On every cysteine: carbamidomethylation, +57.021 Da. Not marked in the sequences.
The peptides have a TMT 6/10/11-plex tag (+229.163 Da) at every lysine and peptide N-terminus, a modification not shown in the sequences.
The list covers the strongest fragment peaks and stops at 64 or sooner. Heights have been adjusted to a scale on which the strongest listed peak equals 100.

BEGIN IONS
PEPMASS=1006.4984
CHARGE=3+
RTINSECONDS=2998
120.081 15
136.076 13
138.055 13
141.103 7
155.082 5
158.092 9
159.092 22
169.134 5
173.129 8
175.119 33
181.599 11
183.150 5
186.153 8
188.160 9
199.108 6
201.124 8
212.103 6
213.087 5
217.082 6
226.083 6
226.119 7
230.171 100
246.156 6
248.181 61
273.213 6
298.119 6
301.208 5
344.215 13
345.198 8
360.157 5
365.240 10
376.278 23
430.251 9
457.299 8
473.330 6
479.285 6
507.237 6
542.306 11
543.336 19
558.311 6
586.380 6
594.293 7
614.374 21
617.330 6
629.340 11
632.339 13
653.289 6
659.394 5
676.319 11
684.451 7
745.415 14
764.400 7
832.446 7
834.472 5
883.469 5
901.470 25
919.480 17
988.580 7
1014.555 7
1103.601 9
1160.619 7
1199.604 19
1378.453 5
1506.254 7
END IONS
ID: AELAMSSLAGWQNETPSGSLESPAQAR
ID confidence: confident, 99%
Close rivals: n/a
PTMs: only the fixed ones; Calculated mass: 3016.4763 Da; Mass error: -1.0 ppm; Share of listed intensity explained: 48%; Cleavages seen: 14 of 26; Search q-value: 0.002
Peak identities: tag ion 230.171; y1 175.119; b7-H2O 901.470; imm. W 159.092; b4 614.374; b3 543.336; y12 1199.604; b7 919.480; b5 745.415; y5 542.306; y6 629.340; b2 430.251; b9 1103.601; y1-NH3 158.092; b10 1160.619; b8-H2O 1014.555; b6 832.446; y2 246.156; a1 273.213; a4 586.380; b1 301.208

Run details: The origin of the sample is Rattus norvegicus. Conditions of this sample: material: whole brain. Digested with trypsin. The mass spectrometer used was Orbitrap Fusion, with HCD as the fragmentation method.